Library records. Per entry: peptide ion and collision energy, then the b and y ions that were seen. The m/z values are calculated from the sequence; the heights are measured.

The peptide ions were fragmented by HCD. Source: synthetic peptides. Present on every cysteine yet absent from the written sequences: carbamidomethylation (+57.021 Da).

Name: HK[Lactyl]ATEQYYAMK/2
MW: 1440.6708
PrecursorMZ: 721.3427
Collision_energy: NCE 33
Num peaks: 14
147.113 100 y1
278.153 33 y2
338.182 48 b2
349.190 28 y3
384.188 13 b6++
512.254 33 y4
639.310 10 b5
767.368 33 b6
930.432 41 b7
1033.466 11 y8
1093.495 31 b8
1104.503 43 y9
1164.532 21 b9
1304.619 15 y10

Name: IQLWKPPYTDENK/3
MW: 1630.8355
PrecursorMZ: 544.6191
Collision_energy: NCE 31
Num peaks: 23
131.081 2 y2++
147.113 25 y1
242.150 67 b2
261.156 31 y2
303.640 1 y5++
355.234 4 b3
385.172 1 y6++
390.198 14 y3
482.225 31 y8++
505.225 7 y4
513.792 1 b8++
546.272 10 y9++
606.273 5 y5
639.312 3 y10++
695.854 1 y11++
743.372 1 b12++
759.883 3 y12++
766.461 1 b6
769.336 2 y6
863.514 1 b7
866.389 20 y7
963.442 100 y8
1091.537 8 y9

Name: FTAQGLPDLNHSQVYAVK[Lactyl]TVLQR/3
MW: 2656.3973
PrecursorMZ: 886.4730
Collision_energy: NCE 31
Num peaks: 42
175.119 17 y1
249.123 38 b2
303.178 13 y2
308.692 1 y5++
320.160 7 b3
408.751 3 y6++
416.262 13 y3
448.219 10 b4
505.241 9 b5
515.330 9 y4
575.335 4 y9++
616.378 26 y5
618.325 4 b6
624.869 1 y10++
641.315 1 b12++
705.344 2 b13++
754.878 1 b14++
800.944 10 y13++
816.494 25 y6
830.404 2 b8
857.965 7 y14++
914.507 5 y15++
915.562 20 y7
921.463 1 b17++
972.021 2 y16++
986.599 31 y8
1020.547 100 y17++
1077.089 7 y18++
1105.600 36 y19++
1149.663 31 y9
1169.629 3 y20++
1205.148 7 y21++
1248.731 12 y10
1255.672 3 y22++
1376.790 13 y11
1409.681 1 b13
1463.822 16 y12
1508.749 1 b14
1600.881 4 y13
1671.812 1 b15
1714.923 1 y14
1828.008 1 y15

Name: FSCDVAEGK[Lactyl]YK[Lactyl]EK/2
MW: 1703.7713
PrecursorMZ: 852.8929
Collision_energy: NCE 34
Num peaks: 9
147.113 100 y1
276.155 17 y2
476.271 24 y3
639.335 45 y4
866.335 17 b8
896.472 64 y6
1025.515 41 y7
1096.552 83 y8
1195.620 24 y9

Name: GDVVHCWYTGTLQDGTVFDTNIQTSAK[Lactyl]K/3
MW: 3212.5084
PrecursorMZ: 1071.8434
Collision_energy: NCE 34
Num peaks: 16
147.113 11 y1
272.124 20 b3
347.229 30 y2
418.266 30 y3
505.298 70 y4
508.251 32 b5
606.346 52 y5
734.404 41 y6
847.488 25 y7
961.531 23 y8
1062.579 32 y9
1175.494 23 b10
1177.606 37 y10
1324.674 100 y11
1524.790 13 y13
1689.733 12 b15

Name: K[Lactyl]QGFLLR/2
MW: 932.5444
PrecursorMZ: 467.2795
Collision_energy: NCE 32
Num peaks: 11
175.119 25 y1
288.203 9 y2
329.182 22 b2
386.203 3 b3
401.287 10 y3
533.272 1 b4
548.355 7 y4
605.377 100 y5
646.356 1 b5
733.436 34 y6
759.440 1 b6